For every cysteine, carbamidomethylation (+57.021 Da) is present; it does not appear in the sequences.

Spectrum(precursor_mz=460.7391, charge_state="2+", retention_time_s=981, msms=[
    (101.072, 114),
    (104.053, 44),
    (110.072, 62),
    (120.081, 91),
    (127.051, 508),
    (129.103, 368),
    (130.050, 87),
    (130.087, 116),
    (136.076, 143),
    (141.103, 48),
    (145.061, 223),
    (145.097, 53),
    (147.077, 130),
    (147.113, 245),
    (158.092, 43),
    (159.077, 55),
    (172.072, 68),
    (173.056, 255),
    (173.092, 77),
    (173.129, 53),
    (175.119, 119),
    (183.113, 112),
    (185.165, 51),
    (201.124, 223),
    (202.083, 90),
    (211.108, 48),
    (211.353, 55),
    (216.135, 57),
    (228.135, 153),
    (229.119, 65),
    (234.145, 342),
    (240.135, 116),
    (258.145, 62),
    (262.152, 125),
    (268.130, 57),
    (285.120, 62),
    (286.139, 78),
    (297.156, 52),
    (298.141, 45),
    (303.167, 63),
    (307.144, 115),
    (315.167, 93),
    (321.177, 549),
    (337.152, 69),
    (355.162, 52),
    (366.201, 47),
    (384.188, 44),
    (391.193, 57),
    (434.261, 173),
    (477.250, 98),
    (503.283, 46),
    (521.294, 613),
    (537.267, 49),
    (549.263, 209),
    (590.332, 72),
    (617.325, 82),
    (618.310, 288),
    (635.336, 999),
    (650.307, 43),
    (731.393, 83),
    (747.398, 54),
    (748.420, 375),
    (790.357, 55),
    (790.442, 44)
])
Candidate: GDLNSLSSK (very strong)
Modifications: none; Elemental formula: C37H65N11O16; Calculated mass: 919.4611 Da; Precursor mass error: +2.8 ppm; Matched intensity: 66%; Bond coverage: 7 of 8; Protein match: phosphoenolpyruvate carboxykinase (GTP) (LOC116303070, A0A6P8IMW7)
Matched peaks:
mz,ion
635.336,y6+
521.294,y5+
321.177,y3+
748.420,y7+
129.103,y1-H2O+
234.145,y2+
618.310,y6-NH3+
173.056,b2+
147.113,y1+
201.124,internal SL
145.061,a2+
434.261,y4+
228.135,internal LN
130.087,y1-NH3+
183.113,internal SL-H2O
315.167,internal LNS
202.083,internal NS
731.393,y7-NH3+
617.325,y6-H2O+
286.139,b3+
229.119,internal DL
303.167,y3-H2O+
258.145,a3+
268.130,b3-H2O+
216.135,y2-H2O+
173.129,internal SL-CO
297.156,internal LNS-H2O
366.201,y7-NH3++
503.283,y5-H2O+

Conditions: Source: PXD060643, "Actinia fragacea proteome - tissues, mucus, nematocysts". Source organism: Actinia fragacea. The sample: extract: SDT buffer protein extract, trypsin digest. Peptides were produced with trypsin as the protease. Precursors were fragmented using HCD; instrument: Q Exactive HF.